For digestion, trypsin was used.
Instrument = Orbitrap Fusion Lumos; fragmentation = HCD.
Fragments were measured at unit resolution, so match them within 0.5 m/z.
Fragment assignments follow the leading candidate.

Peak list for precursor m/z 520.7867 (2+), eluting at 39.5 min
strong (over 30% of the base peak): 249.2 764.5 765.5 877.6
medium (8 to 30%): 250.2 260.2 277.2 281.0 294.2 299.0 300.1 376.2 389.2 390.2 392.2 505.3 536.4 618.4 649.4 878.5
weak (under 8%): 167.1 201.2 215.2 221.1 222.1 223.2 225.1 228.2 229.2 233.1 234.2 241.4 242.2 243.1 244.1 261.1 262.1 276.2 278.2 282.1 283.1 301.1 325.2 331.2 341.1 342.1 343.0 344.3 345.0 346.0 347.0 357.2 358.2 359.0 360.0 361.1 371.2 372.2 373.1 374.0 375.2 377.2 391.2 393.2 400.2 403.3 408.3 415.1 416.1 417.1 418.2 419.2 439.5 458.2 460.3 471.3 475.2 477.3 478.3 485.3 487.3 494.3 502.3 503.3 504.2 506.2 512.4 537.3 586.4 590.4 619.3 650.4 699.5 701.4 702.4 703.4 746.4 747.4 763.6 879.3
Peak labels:
mz,ion
260.2,y2
389.2,y3
536.4,y4
649.4,y5
764.5,y6
877.6,y7
277.2,b2
392.2,b3
505.3,b4
242.2,y2-H2O
371.2,y3-H2O
747.4,y6-NH3
249.2,a2
477.3,a4
393.2,b3 iso1
506.2,b4 iso1
537.3,y4 iso1
650.4,y5 iso1
765.5,y6 iso1
878.5,y7 iso1
Candidate sequences:
1. YLDIFEIK (0.99)
Modified residues: none | Formula: C51H77N9O14 | Theoretical neutral mass: 1039.5590 Da | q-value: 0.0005 | Order not fixed by the main ion series: I7-K8